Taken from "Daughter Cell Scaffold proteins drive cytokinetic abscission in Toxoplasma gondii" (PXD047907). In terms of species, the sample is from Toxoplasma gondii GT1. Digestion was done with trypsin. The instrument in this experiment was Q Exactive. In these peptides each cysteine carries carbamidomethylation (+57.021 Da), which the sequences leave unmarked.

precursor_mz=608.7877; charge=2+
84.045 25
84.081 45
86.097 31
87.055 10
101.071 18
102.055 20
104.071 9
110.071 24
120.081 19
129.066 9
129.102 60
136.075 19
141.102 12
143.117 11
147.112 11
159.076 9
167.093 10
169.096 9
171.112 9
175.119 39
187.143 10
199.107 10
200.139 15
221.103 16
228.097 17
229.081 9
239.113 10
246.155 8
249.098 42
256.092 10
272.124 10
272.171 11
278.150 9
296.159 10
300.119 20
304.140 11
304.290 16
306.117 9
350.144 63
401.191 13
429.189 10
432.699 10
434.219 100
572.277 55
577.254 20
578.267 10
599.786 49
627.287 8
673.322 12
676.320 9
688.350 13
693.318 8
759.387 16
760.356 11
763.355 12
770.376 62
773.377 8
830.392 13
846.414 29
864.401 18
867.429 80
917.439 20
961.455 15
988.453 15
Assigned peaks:
y_1+ 175.119
y_5+ 572.277
y_6+ 673.322
y_7+ 770.376
y_8+ 867.429
y_8++ 434.219
b_2+ 249.098
b_3+ 350.144
b_4-H2O+ 429.189
b_6-H2O+ 627.287
a_1+ 84.045
a_2+ 221.103
prec-H2O++ 599.786
internal TP-CO 171.112
internal TP 199.107
internal HT 239.113
internal TPP-H2O 278.150
internal TPP 296.159
imm Q 101.071
imm H 110.071
Best match: [Gln->pyro-Glu]-QHTPPTPGQDR
Probability correct: 99%
PTMs: cyclisation to pyroglutamate on the N-terminus | Chemical formula: C51H77N17O18 | Error: -2.0 ppm | Organism: Toxoplasma gondii | Observed mass: 1215.561 Da